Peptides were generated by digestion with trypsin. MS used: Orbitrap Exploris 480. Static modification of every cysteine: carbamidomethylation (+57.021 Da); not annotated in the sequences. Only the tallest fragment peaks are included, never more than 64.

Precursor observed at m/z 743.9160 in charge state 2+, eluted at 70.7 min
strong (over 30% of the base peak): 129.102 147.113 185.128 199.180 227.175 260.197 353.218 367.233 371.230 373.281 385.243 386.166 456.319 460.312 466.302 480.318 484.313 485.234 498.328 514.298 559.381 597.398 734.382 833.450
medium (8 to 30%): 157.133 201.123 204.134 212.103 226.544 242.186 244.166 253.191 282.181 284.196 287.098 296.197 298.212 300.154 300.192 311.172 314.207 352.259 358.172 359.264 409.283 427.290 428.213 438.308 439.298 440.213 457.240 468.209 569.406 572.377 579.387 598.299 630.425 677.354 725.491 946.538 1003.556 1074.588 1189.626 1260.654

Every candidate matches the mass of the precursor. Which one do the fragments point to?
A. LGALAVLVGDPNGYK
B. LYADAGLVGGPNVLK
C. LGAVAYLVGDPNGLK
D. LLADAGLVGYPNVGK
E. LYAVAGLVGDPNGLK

D, i.e. LLADAGLVGYPNVGK.

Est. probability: 99%
Interpreted peaks: 147.113 y_1; 204.134 y_2; 514.298 y_5; 677.354 y_6; 734.382 y_7; 833.450 y_8; 946.538 y_9; 1003.556 y_10; 1074.588 y_11; 1189.626 y_12; 1260.654 y_13; 227.175 b_2; 298.212 b_3; 129.102 y_1-H2O; 199.180 a_2; 300.154 int(LAD); 311.172 int(PNV)